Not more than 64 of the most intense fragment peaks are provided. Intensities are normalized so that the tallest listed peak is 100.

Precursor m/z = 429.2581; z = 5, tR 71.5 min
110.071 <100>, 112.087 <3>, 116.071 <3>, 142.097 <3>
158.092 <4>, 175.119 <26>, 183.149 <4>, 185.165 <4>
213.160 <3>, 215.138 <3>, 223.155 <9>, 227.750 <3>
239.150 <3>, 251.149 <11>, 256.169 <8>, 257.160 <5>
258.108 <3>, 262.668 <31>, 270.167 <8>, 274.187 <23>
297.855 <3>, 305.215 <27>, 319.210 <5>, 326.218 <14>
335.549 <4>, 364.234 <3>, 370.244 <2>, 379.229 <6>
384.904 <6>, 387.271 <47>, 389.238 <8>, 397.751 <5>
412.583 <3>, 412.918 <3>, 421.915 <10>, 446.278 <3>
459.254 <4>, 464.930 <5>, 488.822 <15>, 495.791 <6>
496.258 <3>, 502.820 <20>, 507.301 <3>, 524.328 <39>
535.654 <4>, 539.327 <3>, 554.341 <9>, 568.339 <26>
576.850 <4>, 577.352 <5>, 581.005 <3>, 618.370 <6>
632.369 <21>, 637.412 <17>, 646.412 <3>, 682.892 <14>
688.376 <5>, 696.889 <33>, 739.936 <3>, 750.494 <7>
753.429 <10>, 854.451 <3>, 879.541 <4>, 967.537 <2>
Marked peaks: 175.119 = y1, 274.187 = y2, 387.271 = y3, 524.328 = y4, 262.668 = y4++, 637.412 = y5, 319.210 = y5++, 750.494 = y6, 879.541 = y7, 581.005 = y14+++, 539.327 = b2, 270.167 = b2++, 397.751 = b4++, 446.278 = b5++, 297.855 = b5+++, 502.820 = b6++, 335.549 = b6+++, 568.339 = b7++, 379.229 = b7+++, 632.369 = b8++, 421.915 = b8+++, 696.889 = b9++, 464.930 = b9+++, 753.429 = b10++, 158.092 = y1-NH3, 257.160 = y2-NH3, 370.244 = y3-NH3, 507.301 = y4-NH3, 495.791 = y8-NH3++, 389.238 = b4-NH3++, 688.376 = b9-NH3++, 185.165 = internal IV-CO, 213.160 = internal IV, 223.155 = internal LH-CO, 251.149 = internal LH, 258.108 = internal QE, 364.234 = internal LLH, 110.071 = imm. H, 112.087 = imm. R-NH3, 305.215 = cleaved tag
Top hit: [TMTpro]-PHVRPIMQELLHIVR - confident
Mods: a TMTpro tag on the N-terminus | Chemical formula: C91[13C]7H165N27[15N]2O22S | Cleavages seen: 13 of 14 | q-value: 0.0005 | Protein's organism: Homo sapiens | Measured neutral mass: 2141.254 Da | Order not shown by the fragments: V3-R4

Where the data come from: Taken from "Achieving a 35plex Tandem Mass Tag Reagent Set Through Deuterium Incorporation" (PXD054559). Source organism: Homo sapiens. Experimental condition: material: cells. Proteolysis was carried out with trypsin. Fragmentation = HCD.